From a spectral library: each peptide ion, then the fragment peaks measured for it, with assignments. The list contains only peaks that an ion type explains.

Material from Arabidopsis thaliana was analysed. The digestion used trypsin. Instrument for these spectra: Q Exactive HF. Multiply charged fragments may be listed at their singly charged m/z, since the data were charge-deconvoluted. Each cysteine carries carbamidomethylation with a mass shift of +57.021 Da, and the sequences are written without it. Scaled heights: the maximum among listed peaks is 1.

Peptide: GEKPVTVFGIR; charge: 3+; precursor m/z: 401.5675
84.081 [0.13] imm(K-17)
86.097 [0.45] imm(L/I)
120.081 [0.51] imm(F)
143.118 [0.06] internal GI-28
158.092 [0.05] y1-17
159.076 [0.06] a2
169.133 [0.05] internal PV-28
171.113 [0.05] internal GI
173.128 [0.12] internal VT-28
175.119 [0.32] y1
183.112 [0.04] internal VT-18
187.071 [0.05] b2
197.128 [0.04] internal PV
201.123 [0.06] internal VT
246.650 [0.15] y4^2
271.176 [0.04] y2-17
280.165 [0.05] internal PVT-18
288.202 [0.07] y2
298.176 [0.06] internal PVT
328.195 [0.04] y3-17
345.224 [0.58] y3
426.270 [0.07] internal KPVT
475.266 [0.07] y4-17
492.292 [1.00] y4
511.286 [0.12] b5
591.360 [0.21] y5
594.323 [0.24] b6-18
612.335 [0.23] b6
711.405 [0.10] b7
Reliability: confident, 99%